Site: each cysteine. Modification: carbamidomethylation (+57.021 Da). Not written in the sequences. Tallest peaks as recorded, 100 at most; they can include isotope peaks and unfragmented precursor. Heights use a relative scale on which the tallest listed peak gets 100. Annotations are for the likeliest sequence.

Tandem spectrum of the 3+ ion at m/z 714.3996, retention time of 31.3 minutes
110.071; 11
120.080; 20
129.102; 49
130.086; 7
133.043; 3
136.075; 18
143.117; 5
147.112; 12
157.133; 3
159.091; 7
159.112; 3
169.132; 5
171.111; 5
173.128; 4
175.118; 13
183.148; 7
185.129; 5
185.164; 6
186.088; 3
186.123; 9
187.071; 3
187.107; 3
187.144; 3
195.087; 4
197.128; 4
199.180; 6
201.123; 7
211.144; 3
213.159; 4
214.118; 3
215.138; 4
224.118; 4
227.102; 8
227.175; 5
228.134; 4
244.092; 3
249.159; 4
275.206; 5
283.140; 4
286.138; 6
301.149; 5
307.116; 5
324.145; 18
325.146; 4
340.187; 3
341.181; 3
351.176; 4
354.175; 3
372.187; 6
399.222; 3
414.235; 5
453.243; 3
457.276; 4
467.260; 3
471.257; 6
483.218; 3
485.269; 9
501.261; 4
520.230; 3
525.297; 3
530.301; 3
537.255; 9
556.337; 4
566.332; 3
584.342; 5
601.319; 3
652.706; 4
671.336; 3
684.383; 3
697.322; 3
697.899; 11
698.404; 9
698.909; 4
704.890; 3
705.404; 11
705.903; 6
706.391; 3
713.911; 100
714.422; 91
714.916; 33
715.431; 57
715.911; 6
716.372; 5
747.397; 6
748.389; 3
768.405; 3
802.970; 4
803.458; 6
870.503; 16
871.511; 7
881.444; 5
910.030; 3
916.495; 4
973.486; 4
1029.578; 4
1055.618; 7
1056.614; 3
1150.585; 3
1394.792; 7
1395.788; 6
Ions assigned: 147.112 y1 +K; 275.206 y2 +K; 870.503 y8; 1055.618 y10 +GK; 1394.792 y13 +PEI; 697.899 y13²⁺; 802.970 y15²⁺ +PL; 324.145 b2 +WH; 537.255 b5 +GGV; 747.397 b7 +PL; 973.486 b9 +PE; 129.102 y1-H2O; 130.086 y1-NH3; 768.405 b15-H2O²⁺; 214.118 GGV internal; 283.140 PNA internal; 340.187 LPE internal; 351.176 HGGV internal; 483.218 PNAEA internal; 110.071 imm H; 159.091 imm W; 325.146 b2 iso1; 698.404 y13²⁺ iso1; 698.909 y13²⁺ iso2; 871.511 y8 iso1; 1056.614 y10 iso1; 1395.788 y13 iso1
Leading candidate: WHGGVPLPEIGKPNAEALKK
How sure: strong
Formula: C99H157N27O26
Explained intensity: 27%
Cleavages seen: 8 of 19
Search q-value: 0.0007
Neutral mass: 2140.177 Da

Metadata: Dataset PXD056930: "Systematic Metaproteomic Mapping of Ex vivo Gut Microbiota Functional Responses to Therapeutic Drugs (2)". Recorded for this sample: organism: human gut metagenome; material: feces (ex vivo cultured gut microbiota). Enzyme used for proteolysis: trypsin. The instrument in this experiment was Orbitrap Exploris 480; ions were fragmented by HCD.